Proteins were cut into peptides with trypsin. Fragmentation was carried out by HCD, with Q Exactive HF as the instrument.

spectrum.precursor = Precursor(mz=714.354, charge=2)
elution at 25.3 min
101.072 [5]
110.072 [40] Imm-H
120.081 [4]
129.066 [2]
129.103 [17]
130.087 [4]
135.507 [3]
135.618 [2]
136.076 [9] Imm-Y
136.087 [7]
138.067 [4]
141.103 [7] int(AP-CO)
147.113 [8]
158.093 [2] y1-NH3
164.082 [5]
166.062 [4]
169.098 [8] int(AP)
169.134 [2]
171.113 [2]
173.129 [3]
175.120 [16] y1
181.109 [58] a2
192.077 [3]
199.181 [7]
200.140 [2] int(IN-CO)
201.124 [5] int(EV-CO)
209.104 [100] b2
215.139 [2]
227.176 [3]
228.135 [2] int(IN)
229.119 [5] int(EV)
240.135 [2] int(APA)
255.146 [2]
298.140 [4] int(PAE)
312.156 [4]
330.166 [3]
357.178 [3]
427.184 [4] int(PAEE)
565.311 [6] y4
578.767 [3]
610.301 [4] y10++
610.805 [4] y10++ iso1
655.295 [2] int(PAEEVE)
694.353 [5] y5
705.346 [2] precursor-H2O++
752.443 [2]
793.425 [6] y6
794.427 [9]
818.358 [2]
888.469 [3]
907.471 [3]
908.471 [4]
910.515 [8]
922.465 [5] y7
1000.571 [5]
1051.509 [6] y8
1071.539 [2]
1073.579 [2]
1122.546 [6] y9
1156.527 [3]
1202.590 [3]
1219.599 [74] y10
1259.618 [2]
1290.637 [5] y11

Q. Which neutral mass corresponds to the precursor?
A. First m/z − 1.00728, then × 2: 1426.693 Da.

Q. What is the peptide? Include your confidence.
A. HAPAEEVEYINR (confidence 0.99)

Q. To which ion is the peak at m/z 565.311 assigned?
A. The peak at m/z 565.311 is the ion y4, which here means the last 4 residues (YINR), charge 1+.